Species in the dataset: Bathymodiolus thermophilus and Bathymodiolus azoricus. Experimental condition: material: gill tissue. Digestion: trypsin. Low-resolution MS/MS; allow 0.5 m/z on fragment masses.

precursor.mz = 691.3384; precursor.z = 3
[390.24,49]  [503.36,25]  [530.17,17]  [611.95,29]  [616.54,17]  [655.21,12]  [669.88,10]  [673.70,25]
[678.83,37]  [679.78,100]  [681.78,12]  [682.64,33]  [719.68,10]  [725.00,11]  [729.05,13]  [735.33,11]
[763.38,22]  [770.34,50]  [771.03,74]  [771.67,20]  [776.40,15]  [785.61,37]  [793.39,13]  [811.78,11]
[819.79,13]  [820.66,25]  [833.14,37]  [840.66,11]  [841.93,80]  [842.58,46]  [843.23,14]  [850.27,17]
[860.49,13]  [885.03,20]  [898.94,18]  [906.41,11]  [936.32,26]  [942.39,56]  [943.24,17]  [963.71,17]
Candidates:
  THIDYYLDNSSFLLNEK | 99%
Molecular formula: C94H138N22O31
Mass error: +1.7 ppm
Share of listed intensity explained: 35%
Cleavages seen: 9 of 16
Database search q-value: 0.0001
Measured neutral mass: 2070.993 Da
Order not shown by the fragments: T1-Y6, D8-S10
Peak annotations:
- y3, 390.24
- y4, 503.36
- b10^2, 611.95
- y5, 616.54
- b11^2, 655.21
- b12^2, 729.05
- y6, 763.38
- b13^2, 785.61
- b6, 793.39
- b14-H2O^2, 833.14
- b14^2, 841.93
- b15^2, 898.94
- b7, 906.41
- b16^2, 963.71